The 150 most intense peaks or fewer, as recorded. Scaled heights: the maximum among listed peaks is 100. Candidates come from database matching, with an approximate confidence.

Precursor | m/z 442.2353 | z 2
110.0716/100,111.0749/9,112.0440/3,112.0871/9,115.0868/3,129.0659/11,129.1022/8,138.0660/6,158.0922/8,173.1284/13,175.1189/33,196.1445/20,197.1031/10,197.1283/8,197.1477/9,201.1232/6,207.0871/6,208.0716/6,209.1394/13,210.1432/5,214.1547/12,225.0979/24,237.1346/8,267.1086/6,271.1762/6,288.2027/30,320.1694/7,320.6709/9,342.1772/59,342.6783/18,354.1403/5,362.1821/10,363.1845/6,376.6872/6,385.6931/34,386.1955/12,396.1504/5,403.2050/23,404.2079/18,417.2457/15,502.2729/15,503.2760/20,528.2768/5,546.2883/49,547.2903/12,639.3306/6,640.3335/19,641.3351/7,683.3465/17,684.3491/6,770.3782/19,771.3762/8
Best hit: ISHEELR
Match probability: 99%
PTMs: none
Calculated mass: 882.4559 Da
Precursor error: +0.1 ppm
Backbone bonds with an ion: 6 of 6
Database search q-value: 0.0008
Protein: Probable phosphoketolase (Synpcc7942_2080, Q31LF9)
Organism: Synechococcus elongatus
Order taken from the database: none
Ions assigned: immonium H = 110.0716 | immonium H isotope = 111.0749 | immonium R-NH3 = 112.0871 | y1-NH3 = 158.0922 | a2 = 173.1284 | y1 = 175.1189 | int. SH-CO = 197.1031 | b2 = 201.1232 | int. SH-H2O = 207.0871 | int. SH = 225.0979 | int. HE = 267.1086 | y2-NH3 = 271.1762 | y2 = 288.2027 | b3-H2O = 320.1694 | y5++ = 342.1772 | y5++ isotope = 342.6783 | int. SHE = 354.1403 | y6-H2O++ = 376.6872 | y6++ = 385.6931 | y6++ isotope = 386.1955 | int. HEE = 396.1504 | y3 = 417.2457 | y4-H2O = 528.2768 | y4 = 546.2883 | y4 isotope = 547.2903 | y5 = 683.3465 | y5 isotope = 684.3491 | y6 = 770.3782 | y6 isotope = 771.3762

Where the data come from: Derived from Synechococcus elongatus PCC 7942 = FACHB-805. Sample details: strain: PCC 7942; material: isolated thylakoid membranes; genotype: wild type; medium: BG11; treatment: growth light (40 µmol photons m-2 s-1); time: 14 days. The digestion used trypsin. Analysis was carried out on Q Exactive.